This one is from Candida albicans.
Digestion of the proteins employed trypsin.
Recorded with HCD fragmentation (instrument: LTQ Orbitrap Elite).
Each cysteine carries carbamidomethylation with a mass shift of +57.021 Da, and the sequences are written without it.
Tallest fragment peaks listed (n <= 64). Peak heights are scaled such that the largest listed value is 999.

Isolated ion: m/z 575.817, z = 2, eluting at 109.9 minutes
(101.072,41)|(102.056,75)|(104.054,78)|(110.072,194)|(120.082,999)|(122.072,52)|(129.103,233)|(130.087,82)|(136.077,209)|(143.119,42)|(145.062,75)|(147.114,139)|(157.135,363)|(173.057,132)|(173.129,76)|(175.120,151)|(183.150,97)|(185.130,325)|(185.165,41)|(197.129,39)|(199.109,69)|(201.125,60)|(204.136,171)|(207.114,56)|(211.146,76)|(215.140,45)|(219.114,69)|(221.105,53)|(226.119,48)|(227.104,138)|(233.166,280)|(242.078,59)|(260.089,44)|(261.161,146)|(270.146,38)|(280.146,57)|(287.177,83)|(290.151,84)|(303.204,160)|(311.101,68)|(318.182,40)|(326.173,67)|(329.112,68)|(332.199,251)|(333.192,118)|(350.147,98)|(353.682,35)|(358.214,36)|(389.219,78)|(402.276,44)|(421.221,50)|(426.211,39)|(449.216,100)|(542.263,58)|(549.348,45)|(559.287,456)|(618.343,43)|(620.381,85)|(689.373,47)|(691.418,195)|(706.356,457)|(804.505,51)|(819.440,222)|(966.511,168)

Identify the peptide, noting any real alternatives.
- ALFIFPEGTR (prob. 99%)

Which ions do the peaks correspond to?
[(102.056, "Imm-E"), (120.082, "Imm-F"), (157.135, "a2"), (175.120, "y1"), (185.130, "b2"), (199.109, "PE-28 internal"), (227.104, "PE internal"), (233.166, "LF-28 internal"), (261.161, "LF internal"), (280.146, "y5(2+)"), (332.199, "b3"), (333.192, "y3"), (353.682, "y6(2+)"), (358.214, "IFP internal"), (542.263, "y5-17"), (559.287, "y5"), (706.356, "y6"), (819.440, "y7"), (966.511, "y8")]